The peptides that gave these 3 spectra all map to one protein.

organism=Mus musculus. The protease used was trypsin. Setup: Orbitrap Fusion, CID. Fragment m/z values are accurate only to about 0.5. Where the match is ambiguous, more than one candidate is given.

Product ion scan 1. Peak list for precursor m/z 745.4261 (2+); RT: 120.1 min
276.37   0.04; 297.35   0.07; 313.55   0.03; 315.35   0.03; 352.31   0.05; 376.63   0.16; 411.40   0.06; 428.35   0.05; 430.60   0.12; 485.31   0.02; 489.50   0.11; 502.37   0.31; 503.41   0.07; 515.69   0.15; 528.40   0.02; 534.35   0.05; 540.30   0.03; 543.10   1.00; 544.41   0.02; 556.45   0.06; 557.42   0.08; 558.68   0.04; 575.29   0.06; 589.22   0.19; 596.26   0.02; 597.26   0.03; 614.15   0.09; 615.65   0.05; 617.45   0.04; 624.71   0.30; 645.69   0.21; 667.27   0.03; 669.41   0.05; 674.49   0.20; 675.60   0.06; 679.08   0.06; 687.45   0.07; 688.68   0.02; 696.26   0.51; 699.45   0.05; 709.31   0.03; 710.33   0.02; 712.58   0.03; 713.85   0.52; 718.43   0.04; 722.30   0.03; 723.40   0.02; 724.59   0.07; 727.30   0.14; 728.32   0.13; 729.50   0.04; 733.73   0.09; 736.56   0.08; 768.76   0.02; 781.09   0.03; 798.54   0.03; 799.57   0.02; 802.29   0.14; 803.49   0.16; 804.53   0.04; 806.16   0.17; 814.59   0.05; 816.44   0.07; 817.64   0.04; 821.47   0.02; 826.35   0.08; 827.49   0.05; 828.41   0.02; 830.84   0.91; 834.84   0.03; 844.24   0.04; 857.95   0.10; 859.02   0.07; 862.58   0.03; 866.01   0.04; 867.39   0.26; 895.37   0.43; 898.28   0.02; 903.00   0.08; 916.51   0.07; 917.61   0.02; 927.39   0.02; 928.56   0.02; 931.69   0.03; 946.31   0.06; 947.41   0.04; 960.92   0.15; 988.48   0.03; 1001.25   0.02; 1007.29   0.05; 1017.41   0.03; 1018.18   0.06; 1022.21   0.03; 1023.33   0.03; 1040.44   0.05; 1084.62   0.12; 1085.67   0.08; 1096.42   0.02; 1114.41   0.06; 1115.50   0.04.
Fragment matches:
y2	489.50
y3	617.45
y4	674.49
y5	803.49
y8	1084.62
y8^2	543.10
y9^2	624.71
b6	687.45
b7	816.44
b6-H2O	669.41
b7-H2O	798.54
parent-H2O^2	736.56
y4 13C	675.60
y5 13C	804.53
y8 13C	1085.67
Putative peptide: ELYPALEGQLK(+229.16) (prob. 0.99)

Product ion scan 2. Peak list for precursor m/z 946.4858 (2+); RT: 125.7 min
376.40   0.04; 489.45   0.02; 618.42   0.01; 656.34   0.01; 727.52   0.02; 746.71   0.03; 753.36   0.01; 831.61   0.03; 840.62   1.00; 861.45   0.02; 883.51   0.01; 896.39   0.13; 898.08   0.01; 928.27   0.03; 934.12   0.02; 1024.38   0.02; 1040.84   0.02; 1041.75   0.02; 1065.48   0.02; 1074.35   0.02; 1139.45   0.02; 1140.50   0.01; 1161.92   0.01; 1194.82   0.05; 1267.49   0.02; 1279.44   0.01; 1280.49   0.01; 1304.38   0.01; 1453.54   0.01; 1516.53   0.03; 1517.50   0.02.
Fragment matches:
y1	376.40
y2	489.45
y3	618.42
y4	746.71
y5	861.45
y7	1139.45
y11^2	840.62
b6	753.36
b12	1516.53
y11-H2O^2	831.61
y7 13C	1140.50
b12 13C	1517.50
Putative peptide: IVPEWQDYDQEIK(+229.16) (prob. 0.99)

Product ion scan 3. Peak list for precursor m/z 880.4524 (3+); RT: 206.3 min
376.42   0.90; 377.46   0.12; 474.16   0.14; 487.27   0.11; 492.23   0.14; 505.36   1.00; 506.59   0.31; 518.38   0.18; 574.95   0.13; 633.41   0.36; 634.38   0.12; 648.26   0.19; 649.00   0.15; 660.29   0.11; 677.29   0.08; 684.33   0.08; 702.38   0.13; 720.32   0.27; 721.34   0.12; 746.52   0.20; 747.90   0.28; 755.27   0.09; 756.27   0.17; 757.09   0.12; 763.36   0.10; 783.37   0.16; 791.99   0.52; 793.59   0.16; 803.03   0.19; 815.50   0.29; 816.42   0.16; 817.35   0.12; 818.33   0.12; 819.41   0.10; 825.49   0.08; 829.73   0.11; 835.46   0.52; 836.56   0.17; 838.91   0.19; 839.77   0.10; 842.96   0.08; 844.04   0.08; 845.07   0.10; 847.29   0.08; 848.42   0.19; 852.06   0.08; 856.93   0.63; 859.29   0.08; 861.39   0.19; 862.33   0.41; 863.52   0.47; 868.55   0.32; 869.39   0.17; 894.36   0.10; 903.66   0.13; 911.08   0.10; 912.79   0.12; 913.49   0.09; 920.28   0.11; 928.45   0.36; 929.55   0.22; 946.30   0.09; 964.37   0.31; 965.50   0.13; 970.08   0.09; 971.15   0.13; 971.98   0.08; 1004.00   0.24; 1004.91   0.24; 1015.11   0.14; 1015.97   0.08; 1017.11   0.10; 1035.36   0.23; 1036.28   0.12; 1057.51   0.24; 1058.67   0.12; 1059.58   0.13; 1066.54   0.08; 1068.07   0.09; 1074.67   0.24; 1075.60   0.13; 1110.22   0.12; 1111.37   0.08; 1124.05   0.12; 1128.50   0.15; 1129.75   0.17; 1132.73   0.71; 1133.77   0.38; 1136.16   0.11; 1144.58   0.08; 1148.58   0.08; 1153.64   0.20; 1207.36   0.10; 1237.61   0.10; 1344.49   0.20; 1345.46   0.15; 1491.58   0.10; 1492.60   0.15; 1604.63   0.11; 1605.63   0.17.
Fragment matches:
y1	376.42
y2	505.36
y3	633.41
y4	720.32
y5	835.46
y6	964.37
y7	1035.36
y7^2	518.38
y8	1148.58
y8^2	574.95
y11^2	756.27
y12^2	791.99
y17^2	1074.67
y18^2	1110.22
y19^2	1153.64
b4	492.23
b6	702.38
b7	815.50
b8	928.45
b9	1057.51
b10	1128.50
b13^2	746.52
b14^2	803.03
b18^2	1004.00
b19^2	1068.07
b20^2	1132.73
y2-H2O	487.27
y17-NH3^2	1066.54
b4-H2O	474.16
b6-H2O	684.33
y1 13C	377.46
y3 13C	634.38
y4 13C	721.34
b7 13C	816.42
y5 13C	836.56
b8 13C	929.55
y6 13C	965.50
y7 13C	1036.28
b9 13C	1058.67
Putative peptide: WFSAPLLLEASEFLAEDSQEK(+229.16) (prob. 0.99)

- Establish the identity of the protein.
  UDP-glucose:glycoprotein glucosyltransferase 1 (Uggt1, Q6P5E4).